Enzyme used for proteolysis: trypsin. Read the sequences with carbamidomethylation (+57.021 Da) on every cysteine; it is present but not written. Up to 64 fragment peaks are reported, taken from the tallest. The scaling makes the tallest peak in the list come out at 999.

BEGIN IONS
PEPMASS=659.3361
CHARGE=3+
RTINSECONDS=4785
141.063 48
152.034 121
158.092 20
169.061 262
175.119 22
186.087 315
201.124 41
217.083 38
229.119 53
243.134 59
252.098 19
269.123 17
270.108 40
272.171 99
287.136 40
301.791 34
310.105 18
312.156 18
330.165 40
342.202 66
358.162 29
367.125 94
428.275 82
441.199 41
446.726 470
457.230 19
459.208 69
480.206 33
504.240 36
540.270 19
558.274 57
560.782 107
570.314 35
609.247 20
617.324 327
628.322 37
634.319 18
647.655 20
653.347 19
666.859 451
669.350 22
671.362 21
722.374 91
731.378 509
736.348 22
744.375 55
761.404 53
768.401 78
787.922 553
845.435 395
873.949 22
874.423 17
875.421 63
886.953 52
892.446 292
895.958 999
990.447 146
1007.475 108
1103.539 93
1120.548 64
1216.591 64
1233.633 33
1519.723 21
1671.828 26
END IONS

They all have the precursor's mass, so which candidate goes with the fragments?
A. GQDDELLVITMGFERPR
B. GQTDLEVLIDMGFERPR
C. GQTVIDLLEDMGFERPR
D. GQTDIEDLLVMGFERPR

Answer: B

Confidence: near certain, 99%
Marked peaks:
* 158.09 = a2
* 169.06 = b2-NH3
* 175.12 = y1
* 186.09 = b2
* 201.12 = internal DL-CO
* 217.08 = internal TD
* 229.12 = internal DL
* 243.13 = internal LE
* 269.12 = b3-H2O
* 270.11 = b3-NH3
* 272.17 = y2
* 287.14 = b3
* 312.16 = internal TDL-H2O
* 330.17 = internal TDL
* 342.20 = internal LEV
* 358.16 = internal DLE
* 428.28 = y3
* 446.73 = y7++
* 457.23 = internal DLEV
* 459.21 = internal TDLE
* 504.24 = y8++
* 560.78 = y9++
* 617.32 = y10++
* 666.86 = y11++
* 722.37 = y12-H2O++
* 731.38 = y12++
* 744.38 = y6-NH3
* 761.40 = y6
* 787.92 = y13++
* 845.44 = y14++
* 875.42 = y7-NH3
* 886.95 = y15-H2O++
* 892.45 = y7
* 895.96 = y15++
* 990.45 = y8-NH3
* 1007.48 = y8
* 1103.54 = y9-NH3
* 1120.55 = y9
* 1233.63 = y10